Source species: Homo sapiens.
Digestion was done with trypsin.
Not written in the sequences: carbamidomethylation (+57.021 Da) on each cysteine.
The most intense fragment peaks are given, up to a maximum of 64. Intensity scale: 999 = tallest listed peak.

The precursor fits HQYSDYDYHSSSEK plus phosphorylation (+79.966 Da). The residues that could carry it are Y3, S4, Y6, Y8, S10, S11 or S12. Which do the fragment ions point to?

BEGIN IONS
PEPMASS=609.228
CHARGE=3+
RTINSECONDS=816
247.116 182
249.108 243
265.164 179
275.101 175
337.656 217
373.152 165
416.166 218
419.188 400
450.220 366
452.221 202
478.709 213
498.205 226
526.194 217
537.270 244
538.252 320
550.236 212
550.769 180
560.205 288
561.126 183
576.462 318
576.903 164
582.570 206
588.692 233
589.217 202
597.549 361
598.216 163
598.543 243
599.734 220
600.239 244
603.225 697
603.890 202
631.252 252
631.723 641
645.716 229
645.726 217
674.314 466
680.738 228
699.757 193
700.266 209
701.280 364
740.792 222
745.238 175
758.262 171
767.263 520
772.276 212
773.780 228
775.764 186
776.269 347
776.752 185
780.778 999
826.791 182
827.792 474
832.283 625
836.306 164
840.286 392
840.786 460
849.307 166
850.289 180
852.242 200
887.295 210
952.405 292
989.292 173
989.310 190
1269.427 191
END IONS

For y(9)++ at 598.216 and b(5) at 631.252, Y6 gives a match and placement on S4 gives none. Judged by y(7)++ at 419.188, y(8) at 952.405 and b(7) at 989.310, the fit is to Y6 and not to Y8. It is Y6, and not Y3, that fits y(9)++ at 598.216 and b(5) at 631.252. The modification is located at Y6, i.e. HQYSDY(+79.97)DYHSSSEK.

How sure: very high, 98%
Marked peaks: {"y(6)++": 337.656, "y(7)++": 419.188, "y(4)": 450.220, "b(4)-H2O": 498.205, "internal SDY(+79.97)D": 561.126, "y(9)-H2O++": 589.217, "y(9)++": 598.216, "precursor-H2O+++": 603.225, "b(5)": 631.252, "y(6)": 674.314, "b(12)-NH3++": 767.263, "y(12)-NH3++": 772.276, "b(12)++": 775.764, "b(12)++ M+1": 776.269, "y(12)++": 780.778, "y(13)-NH3++": 836.306, "b(13)++": 840.286, "b(13)++ M+1": 840.786, "y(8)": 952.405, "b(7)": 989.310}